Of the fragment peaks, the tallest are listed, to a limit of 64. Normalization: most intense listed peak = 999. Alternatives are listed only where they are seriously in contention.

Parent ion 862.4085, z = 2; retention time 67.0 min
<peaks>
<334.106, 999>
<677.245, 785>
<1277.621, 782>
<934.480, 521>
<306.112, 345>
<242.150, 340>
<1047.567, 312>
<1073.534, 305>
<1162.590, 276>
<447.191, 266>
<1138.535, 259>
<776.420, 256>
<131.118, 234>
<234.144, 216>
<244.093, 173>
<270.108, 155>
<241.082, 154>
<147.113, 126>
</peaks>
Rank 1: (cam)-M(ox)EIDDLASNVETVSK (70%); none of these (30%)
Fragment matches:
ion	m/z
y1	147.11
y2	234.14
b2-64	270.11
a2	306.11
b2	334.11
b3	447.19
b5	677.25
y7	776.42
y9	934.48
y10	1047.57
y11	1162.59
y12	1277.62

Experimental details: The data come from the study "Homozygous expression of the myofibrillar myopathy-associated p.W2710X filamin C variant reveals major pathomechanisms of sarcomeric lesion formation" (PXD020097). The sample was taken from Mus musculus. Digestion protease: trypsin. Mass spectrometer used: Q Exactive.